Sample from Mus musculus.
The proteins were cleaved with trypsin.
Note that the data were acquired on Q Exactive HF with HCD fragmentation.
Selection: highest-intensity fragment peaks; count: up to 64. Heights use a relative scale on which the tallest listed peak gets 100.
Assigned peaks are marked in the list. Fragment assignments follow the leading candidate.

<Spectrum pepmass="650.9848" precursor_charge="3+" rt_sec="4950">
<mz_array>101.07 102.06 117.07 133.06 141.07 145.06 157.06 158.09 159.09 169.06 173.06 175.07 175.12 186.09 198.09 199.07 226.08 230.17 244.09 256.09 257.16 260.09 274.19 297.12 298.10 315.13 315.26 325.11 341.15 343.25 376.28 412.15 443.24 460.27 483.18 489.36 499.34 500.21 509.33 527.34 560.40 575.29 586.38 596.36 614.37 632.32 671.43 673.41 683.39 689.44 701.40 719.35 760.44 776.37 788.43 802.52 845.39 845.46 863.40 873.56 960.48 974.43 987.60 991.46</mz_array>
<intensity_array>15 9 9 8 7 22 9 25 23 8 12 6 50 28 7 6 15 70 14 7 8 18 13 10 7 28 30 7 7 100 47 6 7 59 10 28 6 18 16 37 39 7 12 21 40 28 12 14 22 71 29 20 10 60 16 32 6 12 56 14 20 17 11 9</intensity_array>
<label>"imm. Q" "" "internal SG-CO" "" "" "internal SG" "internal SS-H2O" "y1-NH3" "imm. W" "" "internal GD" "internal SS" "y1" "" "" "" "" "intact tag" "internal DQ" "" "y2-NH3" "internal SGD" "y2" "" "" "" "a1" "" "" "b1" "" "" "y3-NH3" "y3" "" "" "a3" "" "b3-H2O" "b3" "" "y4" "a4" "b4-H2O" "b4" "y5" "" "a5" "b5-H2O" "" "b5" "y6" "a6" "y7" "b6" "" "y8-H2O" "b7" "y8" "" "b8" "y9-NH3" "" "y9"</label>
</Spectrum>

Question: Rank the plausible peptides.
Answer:
1. (+229.16)-LPSSSSGDQSGSGDWVR (0.99)

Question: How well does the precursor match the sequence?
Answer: The mass error is +2.2 ppm, as the calculated m/z is 650.9833.